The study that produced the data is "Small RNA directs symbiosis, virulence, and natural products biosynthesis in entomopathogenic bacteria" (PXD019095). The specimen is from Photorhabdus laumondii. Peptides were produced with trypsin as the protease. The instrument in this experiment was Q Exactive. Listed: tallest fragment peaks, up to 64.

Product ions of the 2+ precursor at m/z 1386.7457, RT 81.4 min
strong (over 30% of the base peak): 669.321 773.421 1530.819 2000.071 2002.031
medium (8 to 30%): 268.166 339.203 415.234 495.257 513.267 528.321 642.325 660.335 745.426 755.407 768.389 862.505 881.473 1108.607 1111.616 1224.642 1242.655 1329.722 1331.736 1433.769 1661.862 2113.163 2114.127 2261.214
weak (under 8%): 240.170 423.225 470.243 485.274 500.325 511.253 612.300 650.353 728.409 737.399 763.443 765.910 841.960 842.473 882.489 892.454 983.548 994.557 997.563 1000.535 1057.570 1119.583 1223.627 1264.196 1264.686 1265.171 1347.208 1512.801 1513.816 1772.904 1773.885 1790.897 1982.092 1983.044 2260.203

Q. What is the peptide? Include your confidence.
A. TGSPGIFLPLQMPPIDNILVGTGYGSK
Conf.: 90%

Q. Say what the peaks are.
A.
- y15, 1530.819
- y19, 2000.071
- b8, 773.421
- y7, 669.321
- b8-H2O, 755.407
- y16, 1661.862
- y11, 1108.607
- b7, 660.335
- b7-H2O, 642.325
- y9, 881.473
- y8, 768.389
- b12, 1242.655
- int PGIFL, 528.321
- int PLQ, 339.203
- int PGIF, 415.234
- int PGI, 268.166
- b6, 513.267
- a8, 745.426
- y21 isotope, 2261.214
- y14, 1433.769
- b6-H2O, 495.257
- b11, 1111.616
- b12-H2O, 1224.642
- y15-H2O isotope, 1513.816
- int PLQM, 470.243
- y5, 511.253
- y24++ isotope, 1264.686
- y15-H2O, 1512.801
- y12, 1223.627
- y19-NH3, 1983.044
- y17-NH3 isotope, 1773.885
- y17-NH3, 1772.904
- y10, 994.557
- y21, 2260.203
- int PPIDNI, 650.353
- y15++, 765.910
- y19++, 1000.535
- y24++ 2nd isotope, 1265.171
- b10, 983.548
- y9 isotope, 882.489
- a6, 485.274
- y24++, 1264.196
- y6, 612.300
- int PPID, 423.225

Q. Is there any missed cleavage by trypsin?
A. None were missed.

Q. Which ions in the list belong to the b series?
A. b6, b7, b8, b10, b11 and b12.

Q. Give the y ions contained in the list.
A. y5, y6, y7, y8, y9, y10, y11, y12, y14, y15, y16, y19, y21 and y24.

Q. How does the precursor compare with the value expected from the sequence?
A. The calculated m/z is 1386.7357, so the error is +7.2 ppm.